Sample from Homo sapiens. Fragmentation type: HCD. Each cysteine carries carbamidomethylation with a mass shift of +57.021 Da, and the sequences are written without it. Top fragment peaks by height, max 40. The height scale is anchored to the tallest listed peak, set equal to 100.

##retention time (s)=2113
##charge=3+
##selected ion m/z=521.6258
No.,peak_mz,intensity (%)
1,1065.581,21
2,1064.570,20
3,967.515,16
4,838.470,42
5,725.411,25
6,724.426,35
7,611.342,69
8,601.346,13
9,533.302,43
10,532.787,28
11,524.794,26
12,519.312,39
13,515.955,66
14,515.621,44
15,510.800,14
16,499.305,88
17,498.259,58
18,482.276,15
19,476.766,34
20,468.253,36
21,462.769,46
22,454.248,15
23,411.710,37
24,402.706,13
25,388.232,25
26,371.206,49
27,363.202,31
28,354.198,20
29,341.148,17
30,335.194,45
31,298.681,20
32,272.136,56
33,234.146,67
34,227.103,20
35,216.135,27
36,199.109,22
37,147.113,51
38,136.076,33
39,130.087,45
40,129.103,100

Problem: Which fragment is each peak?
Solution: y(1)-H2O at 129.103; y(1)-NH3 at 130.087; imm. Y at 136.076; y(1) at 147.113; internal PE-CO at 199.109; y(2)-H2O at 216.135; internal PE at 227.103; y(2) at 234.146; b(2) at 272.136; b(5)^2+ at 298.681; y(3) at 335.194; internal PEN at 341.148; b(6)-H2O^2+ at 354.198; b(6)^2+ at 363.202; b(3) at 371.206; b(7)-NH3^2+ at 411.710; b(8)-NH3^2+ at 468.253; b(8)^2+ at 476.766; b(4)-NH3 at 482.276; y(4) at 498.259; b(4) at 499.305; parent-H2O^3+ at 515.621; parent-NH3^3+ at 515.955; b(9)-NH3^2+ at 524.794; y(9)^2+ at 532.787; y(5) at 611.342; y(6) at 724.426; y(7) at 838.470; y(8) at 967.515; y(9) at 1064.570; y(9) 13C at 1065.581

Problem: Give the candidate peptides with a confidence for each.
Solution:
* RDVKPENLLYTSK - 99%